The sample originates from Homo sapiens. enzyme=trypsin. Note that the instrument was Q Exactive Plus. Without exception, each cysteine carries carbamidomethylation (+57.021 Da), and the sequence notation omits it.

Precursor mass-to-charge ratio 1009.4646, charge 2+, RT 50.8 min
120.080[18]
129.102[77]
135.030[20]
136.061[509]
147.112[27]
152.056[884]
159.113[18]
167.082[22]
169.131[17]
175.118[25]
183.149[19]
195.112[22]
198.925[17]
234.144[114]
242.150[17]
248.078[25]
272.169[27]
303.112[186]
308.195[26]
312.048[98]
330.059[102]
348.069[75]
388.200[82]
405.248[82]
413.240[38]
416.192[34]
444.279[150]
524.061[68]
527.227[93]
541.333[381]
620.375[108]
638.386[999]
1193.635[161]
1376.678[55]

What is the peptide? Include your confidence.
{"MGNLQNS(ph)PVNMNPPPLSK": 0.99}

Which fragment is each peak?
147.112 y1+, 234.144 y2+, 444.279 y4+, 541.333 y5+, 638.386 y6+, 1193.635 y11+, 303.112 b3+, 416.192 b4+, 129.102 y1-H2O+, 620.375 y6-H2O+, 527.227 b5-NH3+, 388.200 a4+, 195.112 PP internal, 242.150 LQ internal, 308.195 PPL internal, 405.248 PPPL internal

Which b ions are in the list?
b3 and b4.

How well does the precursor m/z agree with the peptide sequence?
The calculated m/z is 1009.4654, so the error is -0.8 ppm.